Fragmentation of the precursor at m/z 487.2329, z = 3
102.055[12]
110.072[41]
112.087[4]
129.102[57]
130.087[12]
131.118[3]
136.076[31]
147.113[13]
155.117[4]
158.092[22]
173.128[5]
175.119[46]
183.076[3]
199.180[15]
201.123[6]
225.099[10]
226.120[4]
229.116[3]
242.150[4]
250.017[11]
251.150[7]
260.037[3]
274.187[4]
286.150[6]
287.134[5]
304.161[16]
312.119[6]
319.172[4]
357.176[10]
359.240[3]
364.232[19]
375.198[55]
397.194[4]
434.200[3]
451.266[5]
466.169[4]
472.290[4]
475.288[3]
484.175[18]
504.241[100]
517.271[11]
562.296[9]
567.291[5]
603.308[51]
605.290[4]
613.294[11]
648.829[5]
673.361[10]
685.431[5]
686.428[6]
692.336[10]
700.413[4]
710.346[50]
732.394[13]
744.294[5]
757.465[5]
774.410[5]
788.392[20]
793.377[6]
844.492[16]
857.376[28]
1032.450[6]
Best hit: ILHSGSDM[+15.9949]VEAER (0.99)
Formula: C59H98N18O23S
Error: -0.3 ppm
Matched intensity: 58%
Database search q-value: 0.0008
Observed mass: 1458.677 Da
Termini: one end was not made by the enzyme
Fragment annotation:
y4	504.241
y3	375.198
y5	603.308
b7	710.346
y1	175.119
imm. H	110.072
b8	857.376
y1-NH3	158.092
b3	364.232
y2	304.161
a2	199.180
imm. E	102.055
b7-H2O	692.336
internal HS	225.099
internal LH	251.150
internal VE-CO	201.123
y2-H2O	286.150
y2-NH3	287.134
b4	451.266
imm. R-NH3	112.087
internal VE	229.116

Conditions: Digestion: trypsin. The instrument in this experiment was Q Exactive Plus.